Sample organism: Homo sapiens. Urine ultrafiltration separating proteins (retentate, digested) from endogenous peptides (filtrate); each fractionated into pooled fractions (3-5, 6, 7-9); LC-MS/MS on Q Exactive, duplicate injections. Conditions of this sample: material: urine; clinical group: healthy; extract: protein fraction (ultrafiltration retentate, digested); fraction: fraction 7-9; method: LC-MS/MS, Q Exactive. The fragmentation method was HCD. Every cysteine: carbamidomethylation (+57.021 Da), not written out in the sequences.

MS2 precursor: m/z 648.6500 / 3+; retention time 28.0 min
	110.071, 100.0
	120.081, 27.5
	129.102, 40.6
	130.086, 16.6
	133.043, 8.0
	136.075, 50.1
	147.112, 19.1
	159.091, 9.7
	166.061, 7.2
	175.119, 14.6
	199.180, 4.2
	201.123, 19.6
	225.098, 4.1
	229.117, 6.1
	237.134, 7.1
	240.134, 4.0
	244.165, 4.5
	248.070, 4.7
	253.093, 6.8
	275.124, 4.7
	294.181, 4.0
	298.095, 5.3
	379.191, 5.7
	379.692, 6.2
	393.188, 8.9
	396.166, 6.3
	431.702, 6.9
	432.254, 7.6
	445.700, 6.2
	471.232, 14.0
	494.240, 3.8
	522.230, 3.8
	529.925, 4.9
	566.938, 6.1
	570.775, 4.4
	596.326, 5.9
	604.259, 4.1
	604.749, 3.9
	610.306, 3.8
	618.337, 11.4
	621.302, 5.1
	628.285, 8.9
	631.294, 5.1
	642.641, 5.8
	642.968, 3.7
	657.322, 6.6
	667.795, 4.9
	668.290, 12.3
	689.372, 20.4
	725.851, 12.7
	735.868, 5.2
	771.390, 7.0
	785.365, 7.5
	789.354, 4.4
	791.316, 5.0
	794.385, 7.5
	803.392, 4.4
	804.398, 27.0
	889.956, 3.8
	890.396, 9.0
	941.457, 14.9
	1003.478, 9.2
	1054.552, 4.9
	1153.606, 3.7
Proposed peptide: DLQHHCVIHDAWSGLR
Chance of being right: 99%
Runners-up: nothing close
Organism: Homo sapiens | Order taken from the database: S13-L15
Peak labels:
ion	m/z
immonium H	110.07
immonium C(cam)	133.04
immonium W	159.09
y1	175.12
a2	201.12
internal HD-CO	225.10
b2	229.12
internal HD	253.09
internal HH	275.12
internal HC	298.10
b6++	396.17
y4	432.25
b7++	445.70
y8++	471.23
b4	494.24
y13+++	529.93
b9++	570.78
y15+++	610.31
y5	618.34
b10++	628.29
b5	631.29
parent-H2O+++	642.64
parent-NH3+++	642.97
y11++	657.32
y6	689.37
y12++	725.85
b6	791.32
y13++	794.39
y7	804.40
b7	890.40
y8	941.46
b8	1003.48
y9	1054.55
y10	1153.61